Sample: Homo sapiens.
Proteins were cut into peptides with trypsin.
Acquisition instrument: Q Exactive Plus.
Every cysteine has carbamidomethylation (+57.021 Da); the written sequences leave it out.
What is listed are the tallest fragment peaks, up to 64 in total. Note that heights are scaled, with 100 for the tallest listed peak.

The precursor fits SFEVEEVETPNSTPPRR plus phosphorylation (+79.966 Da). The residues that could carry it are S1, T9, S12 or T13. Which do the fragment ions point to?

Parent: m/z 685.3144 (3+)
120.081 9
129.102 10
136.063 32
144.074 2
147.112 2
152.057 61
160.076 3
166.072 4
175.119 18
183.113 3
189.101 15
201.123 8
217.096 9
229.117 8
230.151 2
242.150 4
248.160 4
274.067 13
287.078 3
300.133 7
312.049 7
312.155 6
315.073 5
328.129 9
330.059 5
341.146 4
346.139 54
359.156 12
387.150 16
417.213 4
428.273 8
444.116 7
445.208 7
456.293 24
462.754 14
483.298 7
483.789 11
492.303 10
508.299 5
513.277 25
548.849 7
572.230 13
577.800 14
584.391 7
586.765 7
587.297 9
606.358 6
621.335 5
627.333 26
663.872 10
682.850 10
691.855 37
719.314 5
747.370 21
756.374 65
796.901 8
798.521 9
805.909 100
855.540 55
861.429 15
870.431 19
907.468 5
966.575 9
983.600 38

ion(s): y(12) 2+ at 691.855, y(13) 2+ at 756.374 and y(14) 2+ at 805.909 | fits: S1 | does not fit: T9. Judged by y(12) 2+ at 691.855, y(13) 2+ at 756.374 and y(14) 2+ at 805.909, the fit is to S1 and not to S12. Judged by y(12) 2+ at 691.855, y(13) 2+ at 756.374 and y(14) 2+ at 805.909, the fit is to S1 and not to T13. The position is S1, as in S(ph)FEVEEVETPNSTPPRR.

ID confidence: confident
Peaks accounted for:
mz,ion
120.08,imm. F
175.12,y(1)
201.12,int EV-CO
217.10,b(2)-H3PO4
229.12,int EV
287.08,a(2)
315.07,b(2)
346.14,b(3)-H3PO4
428.27,y(3)
444.12,b(3)
445.21,b(4)-H3PO4
462.75,y(8) 2+
508.30,y(4)-NH3
513.28,y(9) 2+
577.80,y(10) 2+
627.33,y(11) 2+
682.85,y(12)-H2O 2+
691.86,y(12) 2+
747.37,y(13)-H2O 2+
756.37,y(13) 2+
796.90,y(14)-H2O 2+
805.91,y(14) 2+
861.43,y(15)-H2O 2+
870.43,y(15) 2+
907.47,y(8)-NH3